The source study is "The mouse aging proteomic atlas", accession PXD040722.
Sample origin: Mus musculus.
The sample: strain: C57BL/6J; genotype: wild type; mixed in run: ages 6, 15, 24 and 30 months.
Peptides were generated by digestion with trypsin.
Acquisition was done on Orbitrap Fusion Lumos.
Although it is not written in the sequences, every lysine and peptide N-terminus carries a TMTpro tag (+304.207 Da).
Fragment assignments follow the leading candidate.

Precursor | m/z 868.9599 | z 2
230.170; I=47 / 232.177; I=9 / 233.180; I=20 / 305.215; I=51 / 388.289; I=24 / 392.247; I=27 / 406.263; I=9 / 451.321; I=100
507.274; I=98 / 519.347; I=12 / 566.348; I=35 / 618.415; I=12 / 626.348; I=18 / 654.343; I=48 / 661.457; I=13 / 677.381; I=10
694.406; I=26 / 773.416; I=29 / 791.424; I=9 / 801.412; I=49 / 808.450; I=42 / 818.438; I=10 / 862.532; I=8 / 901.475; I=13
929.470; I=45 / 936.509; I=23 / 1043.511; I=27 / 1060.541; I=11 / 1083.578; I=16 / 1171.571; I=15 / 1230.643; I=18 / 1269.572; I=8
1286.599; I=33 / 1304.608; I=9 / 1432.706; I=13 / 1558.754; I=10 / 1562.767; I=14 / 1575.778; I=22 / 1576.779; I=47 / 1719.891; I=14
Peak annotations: 451.321 (y1); 566.348 (y2); 694.406 (y3); 808.450 (y4); 936.509 (y5); 1083.578 (y6); 1230.643 (y7); 392.247 (b1); 507.274 (b2); 654.343 (b3); 801.412 (b4); 929.470 (b5); 1043.511 (b6); 1171.571 (b7); 1286.599 (b8); 677.381 (y3-NH3); 791.424 (y4-NH3); 1269.572 (b8-NH3); 626.348 (a3); 773.416 (a4); 901.475 (a5); 305.215 (intact tag)
Plausible peptides:
* SDFFQNQDK: 0.99
Elemental formula: C65[13C]14H119N15[15N]4O24
Precursor mass error: +1.5 ppm
Bond coverage: 8 of 8
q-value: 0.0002
Protein: Cytosolic endo-beta-N-acetylglucosaminidase (Engase, Q8BX80)
Protein positions: 365-373
Measured neutral mass: 1735.905 Da
Order not shown by the fragments: none